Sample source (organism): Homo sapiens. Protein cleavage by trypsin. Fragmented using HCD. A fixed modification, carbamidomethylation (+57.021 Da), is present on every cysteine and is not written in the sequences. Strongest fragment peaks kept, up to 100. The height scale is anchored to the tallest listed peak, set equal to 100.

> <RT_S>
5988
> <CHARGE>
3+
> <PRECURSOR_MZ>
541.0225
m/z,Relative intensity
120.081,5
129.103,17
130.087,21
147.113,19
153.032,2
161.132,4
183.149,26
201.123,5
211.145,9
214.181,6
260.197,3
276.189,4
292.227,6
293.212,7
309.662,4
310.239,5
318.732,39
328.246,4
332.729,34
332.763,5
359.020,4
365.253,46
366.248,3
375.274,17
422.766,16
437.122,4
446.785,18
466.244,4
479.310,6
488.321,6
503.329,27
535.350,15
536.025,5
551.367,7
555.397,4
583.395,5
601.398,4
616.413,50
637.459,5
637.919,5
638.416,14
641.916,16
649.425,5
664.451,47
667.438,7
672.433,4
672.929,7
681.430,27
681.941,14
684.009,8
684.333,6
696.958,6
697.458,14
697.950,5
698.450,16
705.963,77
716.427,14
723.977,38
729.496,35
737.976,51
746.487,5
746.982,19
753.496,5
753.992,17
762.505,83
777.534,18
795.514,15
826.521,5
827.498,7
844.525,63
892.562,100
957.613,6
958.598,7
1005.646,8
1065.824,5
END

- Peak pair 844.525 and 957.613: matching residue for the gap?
  gap=113.088; residue=leucine or isoleucine (L/I); residue mass=113.084

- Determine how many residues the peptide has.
  Number of residues: 14.

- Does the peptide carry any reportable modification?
  None to report.

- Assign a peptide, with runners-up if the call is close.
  {"PLLRALLDIIRSLK": "99%"}

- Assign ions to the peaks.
  y1-H2O = 129.10 | y1-NH3 = 130.09 | y1 = 147.11 | a2 = 183.15 | SL internal = 201.12 | b2 = 211.15 | y2 = 260.20 | b5^2 = 276.19 | b6^2 = 332.73 | y6^2 = 365.25 | y7^2 = 422.77 | b8^2 = 446.79 | y8^2 = 479.31 | y4 = 503.33 | p-NH3^3 = 535.35 | b5 = 551.37 | y5 = 616.41 | b11^2 = 637.92 | y11^2 = 649.43 | b6 = 664.45 | b12-H2O^2 = 672.43 | b12-NH3^2 = 672.93 | b12^2 = 681.43 | y12-H2O^2 = 696.96 | y12^2 = 705.96 | y6 = 729.50 | b13^2 = 737.98 | y13-H2O^2 = 753.50 | y13-NH3^2 = 753.99 | y13^2 = 762.51 | b7 = 777.53 | y7-H2O = 826.52 | y7-NH3 = 827.50 | y7 = 844.53 | b8 = 892.56 | y8 = 957.61 | b9 = 1005.65

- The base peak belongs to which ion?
  The ion observed at m/z 892.562 is b8. It represents the first 8 residues (PLLRALLD), charge 1+.

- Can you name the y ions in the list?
  y1, y2, y4, y5, y6, y7, y8, y11, y12 and y13.

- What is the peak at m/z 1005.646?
  m/z 1005.646 is assigned as b9, that is, the first 9 residues (PLLRALLDI), charge 1+.

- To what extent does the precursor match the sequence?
  Compared with the calculated m/z (541.0223), the error amounts to +0.4 ppm.